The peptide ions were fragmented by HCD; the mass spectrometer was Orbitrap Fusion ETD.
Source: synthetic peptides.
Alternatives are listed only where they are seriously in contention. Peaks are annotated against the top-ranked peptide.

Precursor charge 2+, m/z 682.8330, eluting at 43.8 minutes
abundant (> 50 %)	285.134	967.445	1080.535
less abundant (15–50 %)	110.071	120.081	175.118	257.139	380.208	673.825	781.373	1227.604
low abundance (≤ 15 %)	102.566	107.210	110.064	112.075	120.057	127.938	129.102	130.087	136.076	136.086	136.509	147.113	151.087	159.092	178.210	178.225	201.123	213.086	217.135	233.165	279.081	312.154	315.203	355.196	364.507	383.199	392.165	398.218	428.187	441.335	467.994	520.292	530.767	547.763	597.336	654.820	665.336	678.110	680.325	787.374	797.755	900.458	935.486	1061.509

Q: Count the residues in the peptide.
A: The peptide has 10 residues.

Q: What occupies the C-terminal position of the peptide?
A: Arginine (R).

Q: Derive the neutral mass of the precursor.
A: 1363.651 Da, found by subtracting 1.00728 from the m/z and multiplying the difference by 2.

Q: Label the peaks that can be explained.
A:
ion	m/z
y1	175.118
y4	520.292
y5	680.325
y6	781.373
y7	967.445
y8	1080.535
y9	1227.604
b2	285.134
b3	398.218
b3-H2O	380.208
a2	257.139
precursor-H2O++	673.825
imm(H)	110.071
imm(F)	120.081
imm(W)	159.092

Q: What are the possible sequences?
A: HFLWTC(+57.02)LMTR (99%)

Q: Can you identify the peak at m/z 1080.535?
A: The peak at m/z 1080.535 comes from y8, that is, the last 8 residues (LWTCLMTR), charge 1+.

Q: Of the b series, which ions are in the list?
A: b2 and b3.